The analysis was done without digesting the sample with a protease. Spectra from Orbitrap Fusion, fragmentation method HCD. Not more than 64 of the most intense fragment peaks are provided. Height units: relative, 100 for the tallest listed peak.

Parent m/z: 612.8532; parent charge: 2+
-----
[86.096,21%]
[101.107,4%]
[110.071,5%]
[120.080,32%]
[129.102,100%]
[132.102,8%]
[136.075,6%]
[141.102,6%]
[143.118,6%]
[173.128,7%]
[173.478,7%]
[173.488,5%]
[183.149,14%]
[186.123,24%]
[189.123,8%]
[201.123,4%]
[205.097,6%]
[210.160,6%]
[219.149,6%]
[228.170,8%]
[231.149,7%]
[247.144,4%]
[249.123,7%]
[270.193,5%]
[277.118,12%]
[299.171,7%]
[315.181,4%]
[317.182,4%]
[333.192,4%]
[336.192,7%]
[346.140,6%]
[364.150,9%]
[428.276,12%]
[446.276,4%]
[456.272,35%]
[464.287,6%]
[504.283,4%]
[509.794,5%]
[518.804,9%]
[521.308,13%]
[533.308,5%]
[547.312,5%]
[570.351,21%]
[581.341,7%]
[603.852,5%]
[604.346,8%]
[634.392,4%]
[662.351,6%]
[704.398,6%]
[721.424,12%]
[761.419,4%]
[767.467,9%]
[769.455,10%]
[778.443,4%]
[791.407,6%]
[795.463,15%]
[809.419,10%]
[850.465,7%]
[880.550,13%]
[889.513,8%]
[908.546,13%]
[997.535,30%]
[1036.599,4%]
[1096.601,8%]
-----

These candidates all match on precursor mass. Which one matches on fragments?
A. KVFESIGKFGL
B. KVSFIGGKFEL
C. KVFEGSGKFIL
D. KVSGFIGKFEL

A, sequence KVFESIGKFGL. The number of matched b and y ions is 15 for A, 5 for B, 8 for C and 5 for D.

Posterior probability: 99%
What each peak is: {"y1": 132.102, "y2": 189.123, "y3": 336.192, "y4": 464.287, "y5": 521.308, "y6": 634.392, "y7": 721.424, "y8": 850.465, "y9": 997.535, "y10": 1096.601, "b2": 228.170, "b4": 504.283, "b6": 704.398, "b7": 761.419, "b8": 889.513, "y4-H2O": 446.276, "b2-H2O": 210.160, "b9-H2O 2+": 509.794, "a1": 101.107, "precursor-H2O 2+": 603.852, "int GKF": 333.192, "int FES-H2O": 346.140, "int FES": 364.150, "imm. L/I": 86.096, "imm. F": 120.080}